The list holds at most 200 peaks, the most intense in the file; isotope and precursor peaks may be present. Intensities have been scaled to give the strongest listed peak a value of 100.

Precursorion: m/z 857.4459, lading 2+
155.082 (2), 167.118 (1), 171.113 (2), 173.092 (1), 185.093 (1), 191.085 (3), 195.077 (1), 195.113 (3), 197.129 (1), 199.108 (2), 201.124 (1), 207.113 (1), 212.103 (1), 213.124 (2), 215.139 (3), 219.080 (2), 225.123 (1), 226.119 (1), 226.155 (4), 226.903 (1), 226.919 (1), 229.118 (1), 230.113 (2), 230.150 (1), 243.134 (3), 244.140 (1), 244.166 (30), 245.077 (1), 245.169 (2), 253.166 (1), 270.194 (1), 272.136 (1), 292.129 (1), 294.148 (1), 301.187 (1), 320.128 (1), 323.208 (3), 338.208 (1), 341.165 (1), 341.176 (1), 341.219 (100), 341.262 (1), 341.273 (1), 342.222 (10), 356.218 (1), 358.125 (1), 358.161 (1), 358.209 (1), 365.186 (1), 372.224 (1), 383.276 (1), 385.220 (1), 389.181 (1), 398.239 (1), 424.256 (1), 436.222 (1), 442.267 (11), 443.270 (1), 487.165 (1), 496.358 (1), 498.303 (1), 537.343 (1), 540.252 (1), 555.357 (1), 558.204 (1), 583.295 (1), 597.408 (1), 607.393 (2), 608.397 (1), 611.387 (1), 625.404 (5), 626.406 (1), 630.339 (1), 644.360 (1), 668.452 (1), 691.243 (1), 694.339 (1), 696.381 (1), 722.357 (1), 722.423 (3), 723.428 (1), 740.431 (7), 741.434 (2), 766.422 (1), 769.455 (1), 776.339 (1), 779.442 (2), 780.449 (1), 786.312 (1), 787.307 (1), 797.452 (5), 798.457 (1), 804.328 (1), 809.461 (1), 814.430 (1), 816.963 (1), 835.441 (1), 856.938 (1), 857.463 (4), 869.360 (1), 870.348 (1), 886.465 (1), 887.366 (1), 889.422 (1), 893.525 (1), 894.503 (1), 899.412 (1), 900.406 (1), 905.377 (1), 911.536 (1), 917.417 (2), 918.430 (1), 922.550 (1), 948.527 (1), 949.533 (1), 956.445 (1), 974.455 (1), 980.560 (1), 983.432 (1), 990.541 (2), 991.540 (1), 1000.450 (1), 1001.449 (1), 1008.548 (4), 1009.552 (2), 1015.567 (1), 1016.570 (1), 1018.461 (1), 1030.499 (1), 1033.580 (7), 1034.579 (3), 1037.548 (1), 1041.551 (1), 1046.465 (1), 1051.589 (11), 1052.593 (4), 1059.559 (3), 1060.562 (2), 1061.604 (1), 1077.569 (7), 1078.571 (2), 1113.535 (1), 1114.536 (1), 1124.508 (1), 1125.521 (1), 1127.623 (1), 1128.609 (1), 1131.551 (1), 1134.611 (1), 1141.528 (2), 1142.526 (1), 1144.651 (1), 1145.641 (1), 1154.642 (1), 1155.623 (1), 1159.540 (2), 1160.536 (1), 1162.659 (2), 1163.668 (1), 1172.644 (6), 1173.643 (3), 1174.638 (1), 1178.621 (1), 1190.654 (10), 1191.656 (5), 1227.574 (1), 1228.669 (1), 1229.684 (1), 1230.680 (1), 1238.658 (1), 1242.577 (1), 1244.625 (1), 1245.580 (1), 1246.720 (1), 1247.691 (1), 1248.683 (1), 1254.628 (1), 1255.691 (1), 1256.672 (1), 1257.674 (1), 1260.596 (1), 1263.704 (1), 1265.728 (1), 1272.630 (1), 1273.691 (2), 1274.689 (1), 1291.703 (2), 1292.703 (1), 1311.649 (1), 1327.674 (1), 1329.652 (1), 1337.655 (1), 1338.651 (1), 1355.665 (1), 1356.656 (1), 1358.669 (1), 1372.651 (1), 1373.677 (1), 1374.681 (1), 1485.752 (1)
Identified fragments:
mz,ion
244.166,y(2) +PK
341.219,y(3) +P
442.267,y(4) +T
974.455,y(9)
1245.580,y(11) +RD
1358.669,y(12) +L
243.134,b(2) +EI
356.218,b(3) +L
625.404,b(5) +LR
740.431,b(6) +D
797.452,b(7) +G
894.503,b(8) +P
1008.548,b(9) +N
1159.540,b(10) +C(+47.98)
1272.630,b(11) +L
1373.677,b(12) +T
226.155,y(2)-H2O
323.208,y(3)-H2O
424.256,y(4)-H2O
537.343,y(5)-H2O
956.445,y(9)-H2O
1227.574,y(11)-H2O
225.123,b(2)-H2O
338.208,b(3)-H2O
607.393,b(5)-H2O
722.423,b(6)-H2O
779.442,b(7)-H2O
990.541,b(9)-H2O
1141.528,b(10)-H2O
1355.665,b(12)-H2O
215.139,a(2)
597.408,a(5)
769.455,a(7)
1131.551,a(10)
1244.625,a(11)
155.082,int(GP)
167.118,int(PP-CO)
171.113,int(TP-CO)
195.113,int(PP)
199.108,int(TP)
212.103,int(PN)
244.140,int(RD-CO)
270.194,int(LR)
272.136,int(RD)
383.276,int(LLR)
385.220,int(LRD)
496.358,int(ILLR)
498.303,int(LLRD)
245.169,y(2) isotope
342.222,y(3) isotope
443.270,y(4) isotope
608.397,b(5)-H2O isotope
626.406,b(5) isotope
723.428,b(6)-H2O isotope
741.434,b(6) isotope
780.449,b(7)-H2O isotope
798.457,b(7) isotope
991.540,b(9)-H2O isotope
1009.552,b(9) isotope
1142.526,b(10)-H2O isotope
1160.536,b(10) isotope
1356.656,b(12)-H2O isotope
1374.681,b(12) isotope
Assignment: EILLRDGPNC(+47.98)LTPPK (90%)
Modified residues: trioxidation on C10
Calculated monoisotopic mass: 1712.8767 Da
Share of listed intensity explained: 61%
Stretches of unproven order: E1-I2, P14-K15

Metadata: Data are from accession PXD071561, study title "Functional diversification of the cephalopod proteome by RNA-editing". Sample: Doryteuthis pealeii. Cleavage enzyme: trypsin. Recorded with HCD fragmentation (instrument: Orbitrap Exploris 480).